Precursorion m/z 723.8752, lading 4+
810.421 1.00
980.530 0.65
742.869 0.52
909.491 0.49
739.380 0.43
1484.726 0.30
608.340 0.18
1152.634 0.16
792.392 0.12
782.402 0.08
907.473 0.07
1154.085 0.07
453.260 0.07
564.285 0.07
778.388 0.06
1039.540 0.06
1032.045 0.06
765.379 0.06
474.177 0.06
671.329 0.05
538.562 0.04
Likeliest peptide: SLEPQNLKELTSTAGEDVAVAMNTFVK
P(correct): 90%
Mods: none | Formula: C125H206N32O44S | Calculated monoisotopic mass: 2891.4586 Da | Intensity explained: 70% | Backbone bonds with an ion: 8 of 26 | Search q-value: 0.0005 | Precursor neutral mass: 2891.472 Da | Residues the ladder does not order: S1-L7, K8-E9, T11-V18, N23-K27
Identified fragments:
608.34,y5
739.38,y6
765.38,b7-NH3
782.40,b7
792.39,y7-H2O
810.42,y7
909.49,y8
980.53,y9
1039.54,b9
1152.63,b10

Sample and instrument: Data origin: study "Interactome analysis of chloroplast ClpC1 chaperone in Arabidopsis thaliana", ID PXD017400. The sample was prepared from Arabidopsis thaliana. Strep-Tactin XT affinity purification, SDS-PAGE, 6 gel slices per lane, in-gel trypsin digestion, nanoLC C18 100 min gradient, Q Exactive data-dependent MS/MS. Conditions of this sample: material: rosette leaf, StrepTactin affinity eluate. Enzyme: trypsin. Note that the instrument was Q Exactive.